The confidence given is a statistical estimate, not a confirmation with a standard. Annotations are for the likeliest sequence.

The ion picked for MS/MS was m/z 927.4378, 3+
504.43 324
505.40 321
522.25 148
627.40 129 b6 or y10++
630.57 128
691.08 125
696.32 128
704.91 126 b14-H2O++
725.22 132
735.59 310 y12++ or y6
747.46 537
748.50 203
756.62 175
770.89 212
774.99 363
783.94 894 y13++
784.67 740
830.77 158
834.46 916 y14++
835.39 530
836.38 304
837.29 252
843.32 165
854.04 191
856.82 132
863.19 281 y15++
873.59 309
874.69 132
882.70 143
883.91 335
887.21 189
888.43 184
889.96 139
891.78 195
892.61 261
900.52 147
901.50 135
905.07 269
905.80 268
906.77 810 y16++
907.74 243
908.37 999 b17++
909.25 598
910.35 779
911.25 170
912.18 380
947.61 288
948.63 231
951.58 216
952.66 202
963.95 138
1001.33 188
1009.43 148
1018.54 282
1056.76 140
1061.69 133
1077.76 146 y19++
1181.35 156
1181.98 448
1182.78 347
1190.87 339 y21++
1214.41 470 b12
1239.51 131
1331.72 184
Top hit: ETGLPETQLSGTPDTC(+57.02)QSE(+14.02)FLNDVK (long shot); or ETGLPETQLSGTPD(+14.02)TC(+57.02)QSEFLNDVK (long shot)
Precursor neutral mass: 2779.292 Da

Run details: Source species: Mus musculus. Recorded for this sample: strain: Neuro2A; material: cells; extract: anti-FLAG immunoprecipitate, SDS-PAGE separated. Proteins were proteolysed with trypsin. The mass spectrometer was LTQ Orbitrap. Expect fragment mass errors of up to 0.5 m/z.